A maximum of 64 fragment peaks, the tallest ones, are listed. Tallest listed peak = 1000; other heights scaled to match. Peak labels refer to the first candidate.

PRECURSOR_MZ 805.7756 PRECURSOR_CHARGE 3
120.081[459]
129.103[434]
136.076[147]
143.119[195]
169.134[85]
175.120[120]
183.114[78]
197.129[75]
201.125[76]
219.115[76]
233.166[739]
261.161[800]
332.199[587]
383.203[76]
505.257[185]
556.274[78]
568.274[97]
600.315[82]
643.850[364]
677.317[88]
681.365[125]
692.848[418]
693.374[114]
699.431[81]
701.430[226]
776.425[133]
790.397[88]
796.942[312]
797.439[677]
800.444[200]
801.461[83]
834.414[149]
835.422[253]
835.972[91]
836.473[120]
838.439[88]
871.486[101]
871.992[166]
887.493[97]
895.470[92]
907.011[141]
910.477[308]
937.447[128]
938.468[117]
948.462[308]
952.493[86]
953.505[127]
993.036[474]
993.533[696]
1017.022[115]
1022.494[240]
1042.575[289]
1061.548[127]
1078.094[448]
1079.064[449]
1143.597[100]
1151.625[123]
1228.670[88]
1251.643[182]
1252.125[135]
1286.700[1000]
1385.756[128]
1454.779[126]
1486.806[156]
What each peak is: immonium F at 120.081, int(VP-CO) at 169.134, y1 at 175.120, int(TV-H2O) at 183.114, int(VP) at 197.129, int(TV) at 201.125, int(FA) at 219.115, a2 at 233.166, b2 at 261.161, b3 at 332.199, y4 at 505.257, y12²⁺ at 643.850, y6 at 677.317, y7 at 790.397, y15²⁺ at 800.444, y16²⁺ at 835.972, y16²⁺ isotope at 836.473, y17²⁺ at 871.486, y17²⁺ isotope at 871.992, y18²⁺ at 907.011, y9 at 948.462, y20²⁺ at 993.036, y20²⁺ isotope at 993.533, y21²⁺ at 1042.575, y10 at 1061.548, y22²⁺ at 1078.094, y23²⁺ at 1151.625, y12 at 1286.700, y13 at 1385.756, y14 at 1486.806
Ranked matches:
  IFAVGDAAALTVPKLGTLGDMQAR, 99%
Modified residues: none
Molecular formula: C107H179N29O32S
Error: +2.4 ppm
Bond coverage: 17 of 23
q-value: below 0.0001
Protein: FAD-dependent pyridine nucleotide-disulfide oxidoreductase (DEACI_0789, A0A8S0WHM5)
Position in protein: 309-332
Organism: Acididesulfobacillus acetoxydans
Measured neutral mass: 2414.305 Da
Residues whose order the peaks leave open: G5-D6, P13-K14, G16-T17, G19-D20, M21-A23

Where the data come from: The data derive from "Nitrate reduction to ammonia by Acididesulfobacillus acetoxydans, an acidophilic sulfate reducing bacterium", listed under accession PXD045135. The biological material was derived from Acididesulfobacillus acetoxydans. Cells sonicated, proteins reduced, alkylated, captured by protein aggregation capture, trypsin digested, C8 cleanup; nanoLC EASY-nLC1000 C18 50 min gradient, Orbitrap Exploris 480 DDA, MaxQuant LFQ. Conditions of this sample: strain: DSM 29876; material: cells; medium: anoxic basal medium with glycerol and yeast extract; time: mid-exponential phase; treatment: sulfate as electron acceptor (20 mM sulfate). Enzymatic digestion was performed using trypsin. For these measurements the instrument was Orbitrap Exploris 480 and fragmentation was done by HCD.